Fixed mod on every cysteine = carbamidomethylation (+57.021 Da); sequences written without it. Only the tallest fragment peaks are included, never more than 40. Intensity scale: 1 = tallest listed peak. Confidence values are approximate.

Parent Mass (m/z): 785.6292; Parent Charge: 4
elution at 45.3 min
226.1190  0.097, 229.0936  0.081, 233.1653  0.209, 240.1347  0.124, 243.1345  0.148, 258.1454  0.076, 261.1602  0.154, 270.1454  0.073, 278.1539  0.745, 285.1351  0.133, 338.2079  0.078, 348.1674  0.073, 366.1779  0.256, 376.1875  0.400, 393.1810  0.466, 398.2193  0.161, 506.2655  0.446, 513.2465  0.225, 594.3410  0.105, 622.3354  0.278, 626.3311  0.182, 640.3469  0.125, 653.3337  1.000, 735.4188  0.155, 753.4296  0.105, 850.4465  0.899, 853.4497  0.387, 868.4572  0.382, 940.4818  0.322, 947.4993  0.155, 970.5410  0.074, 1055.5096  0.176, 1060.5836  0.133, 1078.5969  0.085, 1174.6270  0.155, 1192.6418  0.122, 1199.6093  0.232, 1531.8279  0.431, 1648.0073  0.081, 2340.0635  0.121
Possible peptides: {"ELLFHLDPLNKYEQDNDDSSLFLDMK": 0.99}
Mods: none | Monoisotopic mass: 3138.4856 Da | Explained intensity: 82% | Backbone bonds with an ion: 13 of 25 | Protein match: Uncharacterized protein (PF3D7_1363600, A0A5K1K954) | Location: 29-54 | Protein's organism: Plasmodium falciparum | Observed mass: 3138.488 Da | Stretches of unproven order: E1-L2, L3-H5, P8-L9, K11-D17, S20-L21, M25-K26
Explained peaks: y5 (653.3337) | b7-H2O (850.4465) | y2 (278.1539) | y3 (393.1810) | y4 (506.2655) | int FLD (376.1875) | y7 (853.4497) | b7 (868.4572) | y8 (940.4818) | b5-H2O (622.3354) | int HLD (366.1779) | int FHLD (513.2465) | int LF-CO (233.1653) | y9 (1055.5096) | int LFH (398.2193) | b10-H2O (1174.6270) | b8-H2O (947.4993) | b6-H2O (735.4188) | int LF (261.1602) | b2 (243.1345) | int FH (285.1351) | b9-H2O (1060.5836) | b5 (640.3469) | b10 (1192.6418) | b6 (753.4296) | b9 (1078.5969) | b3-H2O (338.2079)

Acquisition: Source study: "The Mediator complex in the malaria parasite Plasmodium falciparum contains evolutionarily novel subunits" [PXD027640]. The sample material stems from Plasmodium falciparum 3D7. Sample details: strain: 3D7; genotype: PfMed31 HA-tagged; treatment: bait: PfMed31-HA. Cleaved with trypsin. What were the spectra measured on? Q Exactive.